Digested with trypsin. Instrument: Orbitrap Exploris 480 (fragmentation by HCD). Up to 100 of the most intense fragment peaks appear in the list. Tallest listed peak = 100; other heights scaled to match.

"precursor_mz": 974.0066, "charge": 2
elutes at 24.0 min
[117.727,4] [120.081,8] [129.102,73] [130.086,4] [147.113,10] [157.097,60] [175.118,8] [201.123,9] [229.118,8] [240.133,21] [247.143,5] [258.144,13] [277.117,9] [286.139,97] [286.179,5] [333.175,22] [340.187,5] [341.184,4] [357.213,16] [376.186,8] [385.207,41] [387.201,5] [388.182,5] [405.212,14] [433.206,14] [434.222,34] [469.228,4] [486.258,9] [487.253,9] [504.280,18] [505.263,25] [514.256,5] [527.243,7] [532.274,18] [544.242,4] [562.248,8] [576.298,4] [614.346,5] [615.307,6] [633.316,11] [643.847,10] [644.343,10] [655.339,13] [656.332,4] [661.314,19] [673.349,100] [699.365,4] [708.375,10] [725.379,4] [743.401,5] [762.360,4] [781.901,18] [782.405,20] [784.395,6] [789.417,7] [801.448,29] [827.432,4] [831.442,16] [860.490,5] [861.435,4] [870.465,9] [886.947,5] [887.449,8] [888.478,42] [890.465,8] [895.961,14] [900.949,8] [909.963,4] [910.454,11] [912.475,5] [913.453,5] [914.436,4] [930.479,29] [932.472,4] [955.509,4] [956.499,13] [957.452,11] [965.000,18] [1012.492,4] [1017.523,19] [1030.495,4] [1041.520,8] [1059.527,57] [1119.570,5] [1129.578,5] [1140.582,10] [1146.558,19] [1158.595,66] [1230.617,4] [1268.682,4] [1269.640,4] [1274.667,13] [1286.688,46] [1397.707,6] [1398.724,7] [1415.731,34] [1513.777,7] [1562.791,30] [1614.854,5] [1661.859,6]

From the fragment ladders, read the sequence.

The precursor is at m/z 974.0066, its charge is 2+, and its neutral mass is 1945.999 Da.

Series: y; read from: C-terminus; start: water plus a proton (19.018):
y1 147.113: +128.095 = K
y(n) 333.175: +186.062 = a gap consistent with W, or A + D, or E + G
y(n) 434.222: +101.047 = T
y(n) 505.263: +71.041 = A
y(n) 576.298: +71.035 = A
y(n) 673.349: +97.051 = P
y(n) 801.448: +128.099 = K
y(n) 930.479: +129.031 = E
y(n) 1059.527: +129.048 = E
y(n) 1158.595: +99.068 = V
y(n) 1286.688: +128.093 = K
y(n) 1415.731: +129.043 = E
y(n) 1562.791: +147.060 = F
y(n) 1661.859: +99.068 = V
MH+ minus the last y ion: 285.15 = a gap consistent with E + R, or V + W

b series, reading in from the N-terminus, initial value a proton (1.007):
b(n) 157.097: +156.090 = a gap consistent with R, or G + V
b(n) 286.139: +129.042 = E
b(n) 385.207: +99.068 = V
b(n) 532.274: +147.067 = F
b(n) 661.314: +129.040 = E
b(n) 789.417: +128.103 = K
b(n) 888.478: +99.061 = V
b(n) 1017.523: +129.045 = E
b(n) 1146.558: +129.035 = E
b(n) 1274.667: +128.109 = K
b(n) 1513.777: +239.110 = a stretch of undetermined residues

Together the steps give <gap 156.090>EVFEKVEEKPAAT<gap 186.062>K, with each open stretch written as its mass.

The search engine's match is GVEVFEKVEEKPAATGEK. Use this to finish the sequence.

GV weighs 156.090, for the gap of 156.090.
GE weighs 186.064, for the gap of 186.062.
The whole peptide comes to 1946.000 Da, against 1945.999 measured.

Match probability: 0.99
Peak labels: 147.113 is y1+; 333.175 is y3+; 434.222 is y4+; 505.263 is y5+; 576.298 is y6+; 673.349 is y7+; 801.448 is y8+; 930.479 is y9+; 1059.527 is y10+; 1158.595 is y11+; 1286.688 is y12+; 643.847 is y12++; 1415.731 is y13+; 708.375 is y13++; 1562.791 is y14+; 781.901 is y14++; 1661.859 is y15+; 831.442 is y15++; 895.961 is y16++; 157.097 is b2+; 286.139 is b3+; 385.207 is b4+; 532.274 is b5+; 661.314 is b6+; 789.417 is b7+; 888.478 is b8+; 1017.523 is b9+; 1146.558 is b10+; 1274.667 is b11+; 1513.777 is b14+; 1614.854 is b15+; 900.949 is b17++; 130.086 is y1-NH3+; 487.253 is y5-H2O+; 655.339 is y7-H2O+; 656.332 is y7-NH3+; 912.475 is y9-H2O+; 913.453 is y9-NH3+; 1041.520 is y10-H2O+; 1140.582 is y11-H2O+; 1268.682 is y12-H2O+; 1397.707 is y13-H2O+; 1398.724 is y13-NH3+; 699.365 is y13-H2O++; 886.947 is y16-H2O++; 887.449 is y16-NH3++; 514.256 is b5-H2O+; 870.465 is b8-H2O+; 827.432 is b16-H2O++; 129.102 is a2+; 258.144 is a3+; 357.213 is a4+; 504.280 is a5+; 965.000 is precursor-H2O++; 201.123 is int(VE-CO); 229.118 is int(VE); 240.133 is int(PAA); 247.143 is int(VF); 277.117 is int(FE); 376.186 is int(EVF); 387.201 is int(FEK-H2O); 405.212 is int(FEK); 527.243 is int(PAATGE); 120.081 is F immonium; 644.343 is y12++ isotope; 782.405 is y14++ isotope